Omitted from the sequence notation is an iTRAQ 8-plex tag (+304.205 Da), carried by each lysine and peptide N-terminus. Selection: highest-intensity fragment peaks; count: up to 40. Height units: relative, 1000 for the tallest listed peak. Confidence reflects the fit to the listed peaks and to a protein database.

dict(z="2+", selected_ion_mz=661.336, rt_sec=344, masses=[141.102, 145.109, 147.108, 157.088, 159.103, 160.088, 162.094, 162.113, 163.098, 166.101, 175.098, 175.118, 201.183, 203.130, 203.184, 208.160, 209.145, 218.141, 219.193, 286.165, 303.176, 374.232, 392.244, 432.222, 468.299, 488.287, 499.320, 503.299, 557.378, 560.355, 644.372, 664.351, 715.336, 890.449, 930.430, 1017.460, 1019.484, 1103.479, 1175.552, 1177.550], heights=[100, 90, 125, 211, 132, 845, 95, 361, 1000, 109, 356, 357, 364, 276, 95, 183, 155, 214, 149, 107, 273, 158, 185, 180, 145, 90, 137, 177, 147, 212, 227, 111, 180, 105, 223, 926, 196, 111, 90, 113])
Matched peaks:
175.118: y1
303.176: y3
432.222: y4
715.336: y7
930.430: y9
392.244: b1
664.351: b4
890.449: b6
1019.484: b7
Possible identities:
#1 SSQGPEEGAR, 99%
Modifications: only the fixed ones; Explained intensity: 19%; Cleavages seen: 6 of 9; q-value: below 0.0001; Taxon: Acanthochromis polyacanthus; Measured neutral mass: 1320.657 Da; Stretches of unproven order: S2-Q3, P5-E6, G8-A9

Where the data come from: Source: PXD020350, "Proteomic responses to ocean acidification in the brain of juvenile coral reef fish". The origin of the sample is Acanthochromis polyacanthus. Sample conditions: material: whole brain; time: juvenile, 5 weeks old; extract: protein, tryptic peptides, SCX fractionated; mixed channels: control and elevated CO2 (short-term, long-term, inter-generational) for sensitive and tolerant parental phenotypes. enzyme=trypsin. Run on Q Exactive HF.